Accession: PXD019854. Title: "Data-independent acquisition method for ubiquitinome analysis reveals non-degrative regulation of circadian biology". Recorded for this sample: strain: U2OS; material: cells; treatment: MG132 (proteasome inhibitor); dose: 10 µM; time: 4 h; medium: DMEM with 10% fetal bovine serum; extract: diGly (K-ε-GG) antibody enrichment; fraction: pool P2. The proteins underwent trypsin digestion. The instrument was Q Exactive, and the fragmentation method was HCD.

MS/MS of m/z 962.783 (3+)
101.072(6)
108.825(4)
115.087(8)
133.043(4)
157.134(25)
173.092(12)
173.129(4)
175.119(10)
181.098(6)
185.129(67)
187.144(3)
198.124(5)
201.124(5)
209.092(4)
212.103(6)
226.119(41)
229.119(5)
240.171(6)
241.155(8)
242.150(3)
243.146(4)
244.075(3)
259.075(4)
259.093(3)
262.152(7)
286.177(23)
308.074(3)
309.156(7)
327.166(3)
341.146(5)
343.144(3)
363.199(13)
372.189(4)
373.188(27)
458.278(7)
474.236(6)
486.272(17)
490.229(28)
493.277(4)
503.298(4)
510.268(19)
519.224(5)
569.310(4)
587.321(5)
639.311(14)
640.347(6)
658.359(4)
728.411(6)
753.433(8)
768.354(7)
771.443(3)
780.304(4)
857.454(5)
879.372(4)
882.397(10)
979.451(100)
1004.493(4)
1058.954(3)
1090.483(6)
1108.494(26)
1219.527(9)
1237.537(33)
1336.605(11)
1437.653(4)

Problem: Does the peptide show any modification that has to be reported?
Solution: The answer is yes: a diglycine remnant of ubiquitin on K8, oxidation on M10 and carbamidomethylation on C11.

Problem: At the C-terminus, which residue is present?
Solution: Arginine, written R.

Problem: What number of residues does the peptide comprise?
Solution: 23 residues in total.

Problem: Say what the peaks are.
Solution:
101.07,immonium Q
133.04,immonium C(cam)
157.13,a2
173.09,internal-AT
173.13,internal-TV-28
175.12,y1
185.13,b2
198.12,internal-PQ-28
201.12,internal-TV
212.10,internal-PN
226.12,internal-PQ
229.12,internal-VE
259.09,internal-EE
262.15,y2
286.18,b3
308.07,internal-M(ox)C(cam)
309.16,internal-TPQ-18
327.17,internal-TPQ
341.15,internal-EPN
363.20,y3
372.19,internal-K(gg)E
373.19,internal-PQF
474.24,internal-TPQF
486.27,internal-PQFI
490.23,y8(2+)
493.28,b5-18
503.30,internal-FIK(gg)
510.27,y4
519.22,internal-K(gg)EM(ox)
639.31,y5
640.35,b6-18
658.36,b6
728.41,internal-PQFIK(gg)
753.43,b7-18
768.35,y6
771.44,b7
857.45,internal-PQFIK(gg)E
882.40,y7
979.45,y8
1090.48,y9-18
1108.49,y9
1219.53,y10-18
1237.54,y10
1336.61,y11
1437.65,y12

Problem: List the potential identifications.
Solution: LATPQFIK(gg)EM(ox)C(cam)TVEEPNEEFTSR (99%)

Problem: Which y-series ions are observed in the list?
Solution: y1, y2, y3, y4, y5, y6, y7, y8, y9, y10, y11 and y12.

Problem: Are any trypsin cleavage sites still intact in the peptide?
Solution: No site was missed.

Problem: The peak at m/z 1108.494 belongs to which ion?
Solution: The ion observed at m/z 1108.494 is y9. It represents the last 9 residues (EPNEEFTSR), charge 1+.

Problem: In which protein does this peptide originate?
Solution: Circadian locomoter output cycles protein kaput (CLOCK, O15516), residues 257 to 279.